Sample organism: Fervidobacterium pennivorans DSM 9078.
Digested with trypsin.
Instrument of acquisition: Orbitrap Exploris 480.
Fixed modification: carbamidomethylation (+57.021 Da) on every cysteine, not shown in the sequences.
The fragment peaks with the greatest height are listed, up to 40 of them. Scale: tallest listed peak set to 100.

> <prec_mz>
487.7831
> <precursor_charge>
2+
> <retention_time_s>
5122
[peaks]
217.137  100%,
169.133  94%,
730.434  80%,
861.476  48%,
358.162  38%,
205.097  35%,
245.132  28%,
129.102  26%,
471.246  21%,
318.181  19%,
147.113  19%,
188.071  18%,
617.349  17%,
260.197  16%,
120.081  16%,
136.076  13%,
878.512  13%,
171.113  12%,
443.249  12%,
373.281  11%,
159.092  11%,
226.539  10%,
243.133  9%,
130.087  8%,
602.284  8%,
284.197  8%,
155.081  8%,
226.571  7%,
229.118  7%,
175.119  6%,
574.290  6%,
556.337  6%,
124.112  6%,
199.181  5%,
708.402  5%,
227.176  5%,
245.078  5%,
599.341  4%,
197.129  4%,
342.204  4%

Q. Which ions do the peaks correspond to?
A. 147.113 y1 +K, 260.197 y2 +L, 373.281 y3 +L, 617.349 y5 +ED, 730.434 y6 +L, 861.476 y7 +M, 245.132 b2 +IM, 602.284 b5 +LED, 129.102 y1-H2O, 130.087 y1-NH3, 599.341 y5-H2O, 217.137 a2, 574.290 a5, 199.181 internal-LL-CO, 227.176 internal-LL, 229.118 internal-DL, 243.133 internal-LE, 245.078 internal-ED, 342.204 internal-DLL, 358.162 internal-LED, 471.246 internal-LEDL

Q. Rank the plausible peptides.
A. IMLEDLLK, very high

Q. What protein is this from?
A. Dipeptidyl aminopeptidase/acylaminoacyl peptidase (Ferpe_1527, H9UDK2), residues 4 to 11.

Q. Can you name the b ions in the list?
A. b2 and b5.